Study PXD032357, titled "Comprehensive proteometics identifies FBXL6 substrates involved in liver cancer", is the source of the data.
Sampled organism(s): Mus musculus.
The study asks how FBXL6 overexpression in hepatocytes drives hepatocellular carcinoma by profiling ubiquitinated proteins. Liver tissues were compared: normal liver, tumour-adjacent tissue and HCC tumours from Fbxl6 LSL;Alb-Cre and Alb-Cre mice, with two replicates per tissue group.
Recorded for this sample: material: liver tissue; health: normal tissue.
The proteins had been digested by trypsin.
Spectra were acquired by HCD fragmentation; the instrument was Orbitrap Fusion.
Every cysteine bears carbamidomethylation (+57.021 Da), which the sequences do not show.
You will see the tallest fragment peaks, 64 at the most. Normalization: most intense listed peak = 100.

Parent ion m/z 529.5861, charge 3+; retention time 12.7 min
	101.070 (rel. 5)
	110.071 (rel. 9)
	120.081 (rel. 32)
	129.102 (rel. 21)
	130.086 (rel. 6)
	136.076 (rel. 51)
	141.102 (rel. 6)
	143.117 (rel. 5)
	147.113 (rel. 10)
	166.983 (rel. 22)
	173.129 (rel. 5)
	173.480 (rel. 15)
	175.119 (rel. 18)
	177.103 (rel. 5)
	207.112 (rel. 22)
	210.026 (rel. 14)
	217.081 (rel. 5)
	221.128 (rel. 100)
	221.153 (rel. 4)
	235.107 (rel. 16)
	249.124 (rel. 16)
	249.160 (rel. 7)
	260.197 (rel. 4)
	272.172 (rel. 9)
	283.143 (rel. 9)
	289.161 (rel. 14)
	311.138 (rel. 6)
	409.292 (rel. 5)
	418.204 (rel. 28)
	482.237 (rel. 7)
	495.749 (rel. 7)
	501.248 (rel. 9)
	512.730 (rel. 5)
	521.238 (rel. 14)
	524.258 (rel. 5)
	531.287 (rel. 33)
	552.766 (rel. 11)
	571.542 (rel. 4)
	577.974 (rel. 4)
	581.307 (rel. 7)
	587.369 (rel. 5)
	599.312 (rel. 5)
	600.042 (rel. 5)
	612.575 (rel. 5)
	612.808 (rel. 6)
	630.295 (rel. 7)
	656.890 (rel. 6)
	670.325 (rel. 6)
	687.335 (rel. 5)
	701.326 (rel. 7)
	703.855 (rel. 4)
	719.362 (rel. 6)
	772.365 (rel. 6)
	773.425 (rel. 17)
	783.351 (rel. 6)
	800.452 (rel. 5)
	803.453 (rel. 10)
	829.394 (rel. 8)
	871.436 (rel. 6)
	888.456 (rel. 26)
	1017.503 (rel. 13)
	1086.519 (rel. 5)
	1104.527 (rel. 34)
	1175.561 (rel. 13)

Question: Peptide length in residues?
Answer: 12 residues.

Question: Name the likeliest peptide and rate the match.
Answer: TFYASEDK(gg)LENR
ID confidence: high

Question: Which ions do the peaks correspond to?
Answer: F immonium (120.081), Y immonium (136.076), y1 (175.119), int. YA-CO (207.112), int. SE (217.081), a2 (221.128), int. YA (235.107), b2 (249.124), int. FY-CO (283.143), y2 (289.161), int. FY (311.138), y3 (418.204), y4 (531.287), y8(2+) (552.766), int. K(gg)LEN (599.312), y5 (773.425), y6-NH3 (871.436), y6 (888.456), y7 (1017.503), y8-H2O (1086.519), y8 (1104.527), y9 (1175.561)